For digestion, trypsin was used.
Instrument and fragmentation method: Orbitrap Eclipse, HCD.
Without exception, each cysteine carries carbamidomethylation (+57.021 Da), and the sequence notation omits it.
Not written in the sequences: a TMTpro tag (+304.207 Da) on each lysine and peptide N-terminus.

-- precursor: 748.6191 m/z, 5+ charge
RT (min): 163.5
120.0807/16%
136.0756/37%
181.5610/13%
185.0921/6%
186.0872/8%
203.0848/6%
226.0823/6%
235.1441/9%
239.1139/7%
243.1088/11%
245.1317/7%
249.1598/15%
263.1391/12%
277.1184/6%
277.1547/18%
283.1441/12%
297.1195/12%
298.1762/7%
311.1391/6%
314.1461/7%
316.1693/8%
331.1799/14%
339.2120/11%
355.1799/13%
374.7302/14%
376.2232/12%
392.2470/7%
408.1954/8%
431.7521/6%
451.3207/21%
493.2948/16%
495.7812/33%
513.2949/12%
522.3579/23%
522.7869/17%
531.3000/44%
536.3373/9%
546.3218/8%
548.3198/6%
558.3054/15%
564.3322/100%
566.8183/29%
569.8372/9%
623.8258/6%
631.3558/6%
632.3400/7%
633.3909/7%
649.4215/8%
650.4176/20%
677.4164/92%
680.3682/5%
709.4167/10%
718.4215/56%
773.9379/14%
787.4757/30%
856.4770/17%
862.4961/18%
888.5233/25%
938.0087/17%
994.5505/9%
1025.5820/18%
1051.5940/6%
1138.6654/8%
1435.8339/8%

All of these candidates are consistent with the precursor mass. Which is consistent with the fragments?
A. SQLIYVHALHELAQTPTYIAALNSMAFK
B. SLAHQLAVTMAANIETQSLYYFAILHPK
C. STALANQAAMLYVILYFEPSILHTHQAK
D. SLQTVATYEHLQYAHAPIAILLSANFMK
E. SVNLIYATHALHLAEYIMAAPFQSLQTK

C
A count of matched b and y ions gives 3 for A, 2 for B, 19 for C, 3 for D and 2 for E.

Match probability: 0.99
Identified fragments: b3+ = 564.3322, b4+ = 677.4164, y10++ = 718.4215, Imm-Y = 136.0756, y4+ = 787.4757, y5+ = 888.5233, y2+ = 522.3579, y1+ = 451.3207, y3+ = 650.4176, b6+ = 862.4961, y6+ = 1025.5820, LY internal = 277.1547, y12++ = 856.4770, y13++ = 938.0087, b2+ = 493.2948, Imm-F = 120.0807, LY-CO internal = 249.1598, y11-H2O++ = 773.9379, LYV internal = 376.2232, y6++ = 513.2949, YV internal = 263.1391, YF-CO internal = 283.1441, NQ internal = 243.1088, y10-H2O++ = 709.4167, a3+ = 536.3373, y14++ = 994.5505, YV-CO internal = 235.1441, y7++ = 569.8372, y7+ = 1138.6654, MLY internal = 408.1954, a4+ = 649.4215, y10+ = 1435.8339, AN internal = 186.0872, AML internal = 316.1693, b3-H2O+ = 546.3218, ANQ internal = 314.1461, b1+ = 392.2470, PSI internal = 298.1762, ML internal = 245.1317, y3-NH3+ = 633.3909, HT internal = 239.1139, YF internal = 311.1391, FE internal = 277.1184, PS internal = 185.0921, PSILH internal = 548.3198, AM internal = 203.0848